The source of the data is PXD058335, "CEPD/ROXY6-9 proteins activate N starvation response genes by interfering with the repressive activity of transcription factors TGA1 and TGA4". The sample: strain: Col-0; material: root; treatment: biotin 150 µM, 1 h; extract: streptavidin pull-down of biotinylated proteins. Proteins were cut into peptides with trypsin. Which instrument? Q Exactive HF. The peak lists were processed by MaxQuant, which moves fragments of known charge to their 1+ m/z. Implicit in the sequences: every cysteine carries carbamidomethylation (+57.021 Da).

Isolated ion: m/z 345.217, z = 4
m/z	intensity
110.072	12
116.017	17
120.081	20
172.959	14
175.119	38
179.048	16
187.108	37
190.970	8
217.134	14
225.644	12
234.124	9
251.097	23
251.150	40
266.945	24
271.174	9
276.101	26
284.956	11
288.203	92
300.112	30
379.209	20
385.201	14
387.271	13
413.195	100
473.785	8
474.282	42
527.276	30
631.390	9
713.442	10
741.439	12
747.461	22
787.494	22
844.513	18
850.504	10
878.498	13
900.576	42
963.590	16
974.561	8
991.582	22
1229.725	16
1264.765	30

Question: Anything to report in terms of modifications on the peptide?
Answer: No modifications to list.

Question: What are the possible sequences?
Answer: LHQVLRPFVLR
Estimated confidence: very high, 99%

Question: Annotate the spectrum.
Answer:
m/z 175.119: y1
m/z 288.203: y2
m/z 387.271: y3
m/z 631.390: y5
m/z 787.494: y6
m/z 900.576: y7
m/z 1264.765: y10
m/z 251.150: b2
m/z 379.209: b3
m/z 747.461: b6
m/z 844.513: b7
m/z 991.582: b8
m/z 271.174: y2-NH3
m/z 974.561: b8-NH3
m/z 963.590: a8
m/z 110.072: H immonium
m/z 120.081: F immonium

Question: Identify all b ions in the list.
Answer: b2, b3, b6, b7 and b8.

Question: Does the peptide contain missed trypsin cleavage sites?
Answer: Missed cleavages: none.

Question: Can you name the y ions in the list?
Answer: y1, y2, y3, y5, y6, y7 and y10.